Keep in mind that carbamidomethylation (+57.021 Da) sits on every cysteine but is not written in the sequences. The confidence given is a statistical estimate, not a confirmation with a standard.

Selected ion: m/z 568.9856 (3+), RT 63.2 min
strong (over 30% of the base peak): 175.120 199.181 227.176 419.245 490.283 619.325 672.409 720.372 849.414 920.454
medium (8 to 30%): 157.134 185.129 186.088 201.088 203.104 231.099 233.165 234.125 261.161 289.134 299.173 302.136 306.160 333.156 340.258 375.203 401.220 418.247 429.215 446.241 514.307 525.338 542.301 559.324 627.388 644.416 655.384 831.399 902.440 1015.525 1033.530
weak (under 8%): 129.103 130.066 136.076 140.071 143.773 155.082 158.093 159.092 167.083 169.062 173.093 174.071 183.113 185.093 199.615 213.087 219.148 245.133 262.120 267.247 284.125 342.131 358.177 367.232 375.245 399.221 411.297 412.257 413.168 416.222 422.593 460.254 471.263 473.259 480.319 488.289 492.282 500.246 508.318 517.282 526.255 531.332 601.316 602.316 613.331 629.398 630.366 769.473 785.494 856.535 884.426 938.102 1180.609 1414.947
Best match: ILLANFLAQ[Deamidated]TEALMR, probability 99%
PTMs: deamidation on Q9 | Matched intensity: 81% | Cleavages seen: 13 of 14 | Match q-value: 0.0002 | From protein: Glucose-6-phosphate isomerase (GPI, P06744) | Residues: 424-438 | Measured neutral mass: 1703.935 Da | Order taken from the database: none
Assignments: 920.45 [y8], 490.28 [y4], 720.37 [y6], 199.18 [a2], 849.41 [y7], 619.33 [y5], 227.18 [b2], 419.25 [y3], 175.12 [y1], 672.41 [b6], 902.44 [y8-H2O], 446.24 [internal LANF], 306.16 [y2], 655.38 [b6-NH3], 299.17 [internal LAN], 831.40 [y7-H2O], 333.16 [internal ANF], 1033.53 [y9], 375.20 [internal NFL], 525.34 [b5], 203.10 [internal Q[Deamidated]T-CO], 289.13 [y2-NH3], 201.09 [internal AQ[Deamidated]], 1015.53 [y9-H2O], 231.10 [internal Q[Deamidated]T], 186.09 [internal AN], 302.14 [internal AQ[Deamidated]T], 185.13 [internal LA], 234.13 [internal NF-CO], 233.17 [internal FL-CO], 644.42 [a6], 261.16 [internal FL], 340.26 [b3], 157.13 [internal LA-CO], 412.26 [internal LLAN], 262.12 [internal NF], 173.09 [internal AQ[Deamidated]-CO], 1180.61 [y10], 213.09 [internal Q[Deamidated]T-H2O], 508.32 [b5-NH3], 284.13 [internal AQ[Deamidated]T-H2O], 601.32 [y5-H2O], 785.49 [b7], 856.54 [b8], 411.30 [b4], 245.13 [internal LM], 473.26 [y4-NH3], 158.09 [y1-NH3]

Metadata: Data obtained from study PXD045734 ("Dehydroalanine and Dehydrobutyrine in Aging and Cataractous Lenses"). The origin of the sample is Homo sapiens. Sample details: material: lens fiber cells; extract: urea-insoluble fraction; lens region: outer nucleus. The enzyme used for digestion was trypsin. Instrument and fragmentation method: Q Exactive, HCD.